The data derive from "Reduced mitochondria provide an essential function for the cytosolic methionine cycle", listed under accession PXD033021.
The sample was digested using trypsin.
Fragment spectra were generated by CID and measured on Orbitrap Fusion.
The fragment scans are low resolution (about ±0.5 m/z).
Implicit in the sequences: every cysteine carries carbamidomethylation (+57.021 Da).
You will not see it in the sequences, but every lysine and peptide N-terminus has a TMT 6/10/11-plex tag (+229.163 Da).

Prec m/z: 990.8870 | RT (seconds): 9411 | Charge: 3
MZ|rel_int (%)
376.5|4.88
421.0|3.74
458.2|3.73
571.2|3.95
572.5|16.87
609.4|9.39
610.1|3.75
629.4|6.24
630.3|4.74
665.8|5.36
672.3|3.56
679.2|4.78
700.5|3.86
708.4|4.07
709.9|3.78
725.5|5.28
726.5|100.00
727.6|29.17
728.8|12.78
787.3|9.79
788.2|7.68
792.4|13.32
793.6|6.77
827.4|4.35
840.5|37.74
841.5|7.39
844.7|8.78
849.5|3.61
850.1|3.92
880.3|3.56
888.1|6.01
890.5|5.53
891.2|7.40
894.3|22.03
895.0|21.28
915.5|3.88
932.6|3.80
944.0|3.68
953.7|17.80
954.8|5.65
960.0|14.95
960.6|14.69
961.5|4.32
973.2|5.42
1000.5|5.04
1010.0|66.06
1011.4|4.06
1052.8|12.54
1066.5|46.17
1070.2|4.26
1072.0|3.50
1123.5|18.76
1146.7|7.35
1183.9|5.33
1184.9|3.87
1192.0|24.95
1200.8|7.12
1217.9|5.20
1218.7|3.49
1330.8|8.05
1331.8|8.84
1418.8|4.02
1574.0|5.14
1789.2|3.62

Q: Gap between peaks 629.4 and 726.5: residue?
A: They sit 97.1 apart, and that matches proline (P) (residue mass 97.1).

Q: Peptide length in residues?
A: Number of residues: 26.

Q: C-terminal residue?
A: Lysine, K.

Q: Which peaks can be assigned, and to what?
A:
* 726.5 = y(5)
* 1010.0 = b(19)++
* 1066.5 = b(20)++
* 840.5 = y(6)
* 727.6 = y(5) isotope
* 894.3 = b(17)++
* 1123.5 = b(21)++
* 953.7 = y(7)
* 572.5 = y(3)
* 960.0 = b(18)++
* 792.4 = b(6)
* 1052.8 = y(8) or y(19)-H2O++
* 787.3 = b(15)++
* 609.4 = b(11)++
* 844.7 = b(16)++
* 1330.8 = b(12)
* 841.5 = y(6) isotope
* 793.6 = b(6) isotope
* 629.4 = y(4)
* 954.8 = y(7) isotope
* 1574.0 = b(15)
* 1000.5 = b(19)-H2O++
* 376.5 = y(1)
* 708.4 = y(5)-H2O
* 700.5 = b(13)-H2O++
* 421.0 = y(6)++
* 849.5 = b(7)

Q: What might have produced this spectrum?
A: SFGSALGPEAALSGVDVMVINPGPVK
Chance of being right: 0.99

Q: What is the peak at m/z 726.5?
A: m/z 726.5, ion y(5), the last 5 residues (PGPVK), charge 1+.

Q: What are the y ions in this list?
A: y1, y3, y4, y5, y6 and y7.